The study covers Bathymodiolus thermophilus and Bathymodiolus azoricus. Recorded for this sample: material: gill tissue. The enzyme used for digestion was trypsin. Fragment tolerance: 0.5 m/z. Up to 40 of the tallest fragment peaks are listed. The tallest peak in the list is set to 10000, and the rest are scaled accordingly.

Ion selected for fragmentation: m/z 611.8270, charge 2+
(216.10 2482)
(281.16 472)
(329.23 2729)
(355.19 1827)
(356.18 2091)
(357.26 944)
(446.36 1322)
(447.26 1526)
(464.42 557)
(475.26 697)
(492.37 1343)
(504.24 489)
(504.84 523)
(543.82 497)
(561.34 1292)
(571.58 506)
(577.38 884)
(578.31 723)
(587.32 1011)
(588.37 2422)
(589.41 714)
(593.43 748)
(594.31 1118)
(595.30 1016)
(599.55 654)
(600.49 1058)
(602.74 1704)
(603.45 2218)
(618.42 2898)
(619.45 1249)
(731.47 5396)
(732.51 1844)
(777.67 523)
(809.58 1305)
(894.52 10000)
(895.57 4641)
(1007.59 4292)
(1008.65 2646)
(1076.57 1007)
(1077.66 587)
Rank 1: TNIYLGDWLK (0.99)
Modified residues: none
Formula: C58H87N13O16
Calculated monoisotopic mass: 1221.6394 Da
Share of listed intensity explained: 75%
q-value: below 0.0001
Ions assigned:
(216.10 2482) b2
(281.16 472) unassigned
(329.23 2729) b3
(355.19 1827) unassigned
(356.18 2091) unassigned
(357.26 944) unassigned
(446.36 1322) y3
(447.26 1526) unassigned
(464.42 557) a4
(475.26 697) b4-NH3
(492.37 1343) b4
(504.24 489) y8++
(504.84 523) unassigned
(543.82 497) unassigned
(561.34 1292) y4
(571.58 506) unassigned
(577.38 884) a5
(578.31 723) unassigned
(587.32 1011) b5-H2O
(588.37 2422) b5-NH3
(589.41 714) b5-NH3 iso1
(593.43 748) unassigned
(594.31 1118) unassigned
(595.30 1016) unassigned
(599.55 654) unassigned
(600.49 1058) unassigned
(602.74 1704) p-H2O++
(603.45 2218) unassigned
(618.42 2898) y5
(619.45 1249) y5 iso1
(731.47 5396) y6
(732.51 1844) y6 iso1
(777.67 523) unassigned
(809.58 1305) unassigned
(894.52 10000) y7
(895.57 4641) y7 iso1
(1007.59 4292) y8
(1008.65 2646) y8 iso1
(1076.57 1007) b9
(1077.66 587) b9 iso1